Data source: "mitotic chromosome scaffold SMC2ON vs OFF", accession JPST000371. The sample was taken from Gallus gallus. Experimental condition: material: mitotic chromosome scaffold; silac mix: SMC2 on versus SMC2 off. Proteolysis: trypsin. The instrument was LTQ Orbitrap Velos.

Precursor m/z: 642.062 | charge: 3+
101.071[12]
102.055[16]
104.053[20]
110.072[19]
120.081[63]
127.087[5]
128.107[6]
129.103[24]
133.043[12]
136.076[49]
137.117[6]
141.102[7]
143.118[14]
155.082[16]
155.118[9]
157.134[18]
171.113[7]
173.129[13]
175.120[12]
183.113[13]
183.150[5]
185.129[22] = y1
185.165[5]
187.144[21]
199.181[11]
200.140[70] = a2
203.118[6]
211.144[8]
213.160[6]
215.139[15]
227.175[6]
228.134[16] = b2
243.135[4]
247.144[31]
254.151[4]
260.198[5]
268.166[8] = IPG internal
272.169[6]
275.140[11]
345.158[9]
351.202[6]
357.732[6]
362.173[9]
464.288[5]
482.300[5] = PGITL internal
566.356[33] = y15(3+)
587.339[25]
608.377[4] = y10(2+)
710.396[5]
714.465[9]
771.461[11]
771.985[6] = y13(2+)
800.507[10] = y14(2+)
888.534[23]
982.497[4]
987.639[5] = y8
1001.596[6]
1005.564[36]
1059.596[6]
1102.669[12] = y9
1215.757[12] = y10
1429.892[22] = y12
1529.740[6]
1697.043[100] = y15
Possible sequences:
- NIPGITLLDVNK(+8.01)LNLLR(+10.01), probability 0.99
Mods: a heavy SILAC label on K12 and a heavy SILAC label on R17; Elemental formula: C74[13C]12H152N18[15N]6O24; Monoisotopic mass: 1923.1636 Da; Cleavages seen: 8 of 16; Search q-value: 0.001; Residues whose order the peaks leave open: N1-I2, T6-L7, V10-L16